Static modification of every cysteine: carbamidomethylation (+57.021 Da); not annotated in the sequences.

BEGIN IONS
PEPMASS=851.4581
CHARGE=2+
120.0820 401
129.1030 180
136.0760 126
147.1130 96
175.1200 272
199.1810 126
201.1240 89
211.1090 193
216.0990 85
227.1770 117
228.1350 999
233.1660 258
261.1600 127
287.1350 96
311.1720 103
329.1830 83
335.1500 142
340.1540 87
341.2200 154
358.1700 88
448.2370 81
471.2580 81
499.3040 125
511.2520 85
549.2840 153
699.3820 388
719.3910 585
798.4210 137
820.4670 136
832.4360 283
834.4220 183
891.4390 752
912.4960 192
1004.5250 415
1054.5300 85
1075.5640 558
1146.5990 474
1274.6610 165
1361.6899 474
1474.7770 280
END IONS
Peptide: VQISQAALGDGITICR
Probability: 0.99
Mods: only the fixed ones
Chemical formula: C71H124N22O24S
Monoisotopic mass: 1700.8880 Da
Intensity explained: 67%
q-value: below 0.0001
Protein: Probable caffeoyl-CoA O-methyltransferase At4g26220 (At4g26220, Q9C5D7)
Protein positions: 214-229
Neutral mass: 1700.902 Da
Order not fixed by the main ion series: V1-Q2, G11-I12
Peak assignments:
y1 175.1200
int(IS) 201.1240
b2-NH3 211.1090
int(SQ) 216.0990
b2 228.1350
int(SQA) 287.1350
int(QIS-H2O) 311.1720
int(QIS) 329.1830
y2 335.1500
b3 341.2200
y3 448.2370
y4 549.2840
y6 719.3910
y7 834.4220
y8 891.4390
y9 1004.5250
y10 1075.5640
y11 1146.5990
y12 1274.6610
y13 1361.6899
y14 1474.7770

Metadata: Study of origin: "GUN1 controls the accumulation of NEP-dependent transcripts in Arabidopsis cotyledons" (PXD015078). The biological source of the sample is Arabidopsis thaliana. Proteolytic enzyme: trypsin. MS/MS acquired on Q Exactive.